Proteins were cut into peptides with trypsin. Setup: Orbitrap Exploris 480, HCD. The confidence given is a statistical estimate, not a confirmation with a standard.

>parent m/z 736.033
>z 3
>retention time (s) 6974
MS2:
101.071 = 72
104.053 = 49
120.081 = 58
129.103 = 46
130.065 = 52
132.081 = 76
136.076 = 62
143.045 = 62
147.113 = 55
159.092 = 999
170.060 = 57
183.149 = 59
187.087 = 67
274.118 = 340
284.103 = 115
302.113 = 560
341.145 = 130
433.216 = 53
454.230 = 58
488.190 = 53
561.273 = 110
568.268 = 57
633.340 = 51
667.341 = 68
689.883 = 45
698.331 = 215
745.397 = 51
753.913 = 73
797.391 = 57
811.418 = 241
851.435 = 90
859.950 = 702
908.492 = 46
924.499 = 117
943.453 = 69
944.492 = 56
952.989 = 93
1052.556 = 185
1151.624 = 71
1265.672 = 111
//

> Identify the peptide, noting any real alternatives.
DWWPDQLNVQILHQNSGR
How sure: 0.99

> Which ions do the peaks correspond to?
433.216 -> y_4 | 561.273 -> y_5 | 698.331 -> y_6 | 811.418 -> y_7 | 924.499 -> y_8 | 1052.556 -> y_9 | 1151.624 -> y_10 | 1265.672 -> y_11 | 633.340 -> y_11++ | 689.883 -> y_12++ | 753.913 -> y_13++ | 859.950 -> y_15++ | 952.989 -> y_16++ | 302.113 -> b_2 | 488.190 -> b_3 | 745.397 -> y_13-NH3++ | 851.435 -> y_15-NH3++ | 284.103 -> b_2-H2O | 274.118 -> a_2 | 341.145 -> int PDQ | 454.230 -> int PDQL | 568.268 -> int PDQLN | 667.341 -> int PDQLNV | 101.071 -> immonium Q | 159.092 -> immonium W

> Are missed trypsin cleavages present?
It has none.